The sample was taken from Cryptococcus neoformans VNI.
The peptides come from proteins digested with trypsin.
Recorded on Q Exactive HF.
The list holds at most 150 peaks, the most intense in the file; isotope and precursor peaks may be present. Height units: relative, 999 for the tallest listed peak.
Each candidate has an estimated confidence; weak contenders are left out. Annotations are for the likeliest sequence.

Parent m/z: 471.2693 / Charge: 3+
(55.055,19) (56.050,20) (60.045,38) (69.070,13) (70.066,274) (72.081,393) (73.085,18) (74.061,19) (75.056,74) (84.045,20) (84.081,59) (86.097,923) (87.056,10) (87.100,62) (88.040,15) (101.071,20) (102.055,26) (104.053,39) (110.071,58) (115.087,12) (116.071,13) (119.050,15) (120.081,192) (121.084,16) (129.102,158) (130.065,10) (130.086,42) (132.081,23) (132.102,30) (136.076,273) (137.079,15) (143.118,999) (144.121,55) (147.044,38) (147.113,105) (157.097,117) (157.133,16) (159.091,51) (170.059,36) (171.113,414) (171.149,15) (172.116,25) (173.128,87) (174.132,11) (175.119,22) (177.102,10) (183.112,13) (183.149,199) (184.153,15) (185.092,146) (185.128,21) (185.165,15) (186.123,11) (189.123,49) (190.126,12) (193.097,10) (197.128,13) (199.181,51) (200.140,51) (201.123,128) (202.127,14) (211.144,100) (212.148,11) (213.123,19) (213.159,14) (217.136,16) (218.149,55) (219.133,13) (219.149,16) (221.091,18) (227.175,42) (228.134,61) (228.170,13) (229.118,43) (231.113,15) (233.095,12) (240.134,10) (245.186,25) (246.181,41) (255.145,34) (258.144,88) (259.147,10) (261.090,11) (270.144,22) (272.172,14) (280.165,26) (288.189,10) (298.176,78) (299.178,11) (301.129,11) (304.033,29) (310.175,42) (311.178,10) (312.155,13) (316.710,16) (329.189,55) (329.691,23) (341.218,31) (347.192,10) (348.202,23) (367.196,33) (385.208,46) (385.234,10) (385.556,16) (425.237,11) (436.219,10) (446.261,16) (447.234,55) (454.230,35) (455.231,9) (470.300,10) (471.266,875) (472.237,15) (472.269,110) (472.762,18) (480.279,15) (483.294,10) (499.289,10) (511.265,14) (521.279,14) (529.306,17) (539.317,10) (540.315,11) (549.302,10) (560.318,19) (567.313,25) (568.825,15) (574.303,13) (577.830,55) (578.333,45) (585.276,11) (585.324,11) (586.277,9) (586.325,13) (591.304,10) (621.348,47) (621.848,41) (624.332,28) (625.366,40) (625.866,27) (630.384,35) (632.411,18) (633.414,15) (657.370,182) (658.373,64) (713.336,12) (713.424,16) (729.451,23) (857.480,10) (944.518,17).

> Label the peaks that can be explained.
ion	m/z
Imm-S	60.045
Imm-P	70.066
y1++	74.061
Imm-K-NH3	84.081
Imm-L/I	86.097
Imm-L/I isotope	87.100
Imm-H	110.071
y1-H2O	129.102
y1-NH3	130.086
Imm-Y	136.076
Imm-Y isotope	137.079
a2	143.118
a2 isotope	144.121
y1	147.113
SP-CO internal	157.097
b2	171.113
b2 isotope	172.116
IS-CO internal	173.128
IS-CO internal isotope	174.132
IS-H2O internal	183.112
PI-CO internal	183.149
PI-CO internal isotope	184.153
SP internal	185.092
IS internal	201.123
IS internal isotope	202.127
PI internal	211.144
PI internal isotope	212.148
b3-H2O	240.134
b3	258.144
b3 isotope	259.147
ISP-H2O internal	280.165
ISP internal	298.176
ISP internal isotope	299.178
HY internal	301.129
y2	310.175
y2 isotope	311.178
y5++	329.189
y5++ isotope	329.691
PLH internal	348.202
SPIS internal	385.208
y10+++	385.556
y3	447.234
parent+++	471.266
PLHY internal	511.265
y9++	529.306
y4	560.318
y10-H2O++	568.825
y10++	577.830
y10++ isotope	578.333
y11++	621.348
y11++ isotope	621.848
b7-H2O	624.332
y5	657.370
y5 isotope	658.373
y7	857.480
y8	944.518

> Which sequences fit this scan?
GISPISSLPLHYK, 0.99
Likely co-fragmented peptide: YGLNHVVALVEAK [z=3] - y2 218.149, b2 221.091, y3 347.192, y4 446.261, b5 585.276, y6 630.384, y7 729.451